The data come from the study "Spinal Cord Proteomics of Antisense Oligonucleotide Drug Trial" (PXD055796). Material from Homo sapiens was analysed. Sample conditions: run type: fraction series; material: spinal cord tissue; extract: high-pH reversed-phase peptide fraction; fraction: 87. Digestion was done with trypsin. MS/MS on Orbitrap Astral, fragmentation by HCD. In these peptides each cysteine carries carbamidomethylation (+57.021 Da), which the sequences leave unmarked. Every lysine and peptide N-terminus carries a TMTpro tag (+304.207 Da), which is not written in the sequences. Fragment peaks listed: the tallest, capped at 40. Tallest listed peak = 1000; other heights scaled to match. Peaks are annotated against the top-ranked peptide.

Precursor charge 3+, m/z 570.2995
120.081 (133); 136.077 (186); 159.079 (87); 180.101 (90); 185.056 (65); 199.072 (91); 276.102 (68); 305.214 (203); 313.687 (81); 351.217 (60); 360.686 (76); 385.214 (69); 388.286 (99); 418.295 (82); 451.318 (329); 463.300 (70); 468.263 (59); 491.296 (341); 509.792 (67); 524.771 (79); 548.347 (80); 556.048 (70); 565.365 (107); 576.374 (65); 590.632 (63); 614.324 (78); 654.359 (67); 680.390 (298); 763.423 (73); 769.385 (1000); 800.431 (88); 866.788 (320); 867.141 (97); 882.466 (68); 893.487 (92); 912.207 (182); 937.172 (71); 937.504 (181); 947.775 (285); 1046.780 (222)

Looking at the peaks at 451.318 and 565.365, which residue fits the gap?
The step is 114.047; asparagine (N) has residue mass 114.043 and matches it.

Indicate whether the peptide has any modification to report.
Yes, it bears oxidation on M5.

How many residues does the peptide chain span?
Residue count: 8.

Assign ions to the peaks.
ion	m/z
y1	451.318
y2	565.365
y3	680.390
b1	491.296
b2	654.359
b3	769.385
b4	882.466
y4-64	763.423
a1	463.300
imm. Y	136.077
whole tag	305.214

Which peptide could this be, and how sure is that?
* WYDLM(ox)DNK 99%

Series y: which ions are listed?
y1, y2 and y3.

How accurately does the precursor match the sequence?
The error is -1.2 ppm relative to the theoretical m/z of 570.3002.

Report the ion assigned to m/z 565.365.
Assignment for m/z 565.365: y2, i.e. the last 2 residues (NK), charge 1+.

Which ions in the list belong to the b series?
b1, b2, b3 and b4.